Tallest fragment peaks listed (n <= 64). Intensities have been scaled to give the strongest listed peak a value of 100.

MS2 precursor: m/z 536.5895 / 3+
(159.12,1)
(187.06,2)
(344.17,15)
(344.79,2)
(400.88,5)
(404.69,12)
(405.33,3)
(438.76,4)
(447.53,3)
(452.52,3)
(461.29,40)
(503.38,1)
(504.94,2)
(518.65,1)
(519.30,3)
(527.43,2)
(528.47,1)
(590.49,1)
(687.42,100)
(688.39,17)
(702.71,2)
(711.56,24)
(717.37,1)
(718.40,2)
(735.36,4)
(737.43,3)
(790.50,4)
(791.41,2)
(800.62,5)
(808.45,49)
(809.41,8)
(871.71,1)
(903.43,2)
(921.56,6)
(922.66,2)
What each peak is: y6^2+ 344.17, y7^2+ 400.88, b8^2+ 404.69, y3 405.33, b9-H2O^2+ 452.52, b9^2+ 461.29, y6 687.42, y6 13C 688.39, y13^2+ 711.56, b7 737.43, b8-H2O 790.50, y7 800.62, b8 808.45, b8 13C 809.41, b9 921.56, b9 13C 922.66
Plausible peptides: {"SVGSEYNALPNAEEK": 0.90}
Mods: none
Formula: C68H106N18O27
Precursor mass error: -0.5 ppm
Intensity explained: 89%
Bond coverage: 5 of 14
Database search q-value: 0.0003

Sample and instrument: The sample: run type: fraction series; organism: Methanosaeta and Candidatus Velamenicoccus archaeovorus (enrichment culture); material: cells; medium: methanogenic medium with limonene as carbon source; fraction: gel slice 10. For digestion, trypsin was used. Acquisition: CID on LTQ Orbitrap Velos. Fragment tolerance: 0.5 m/z.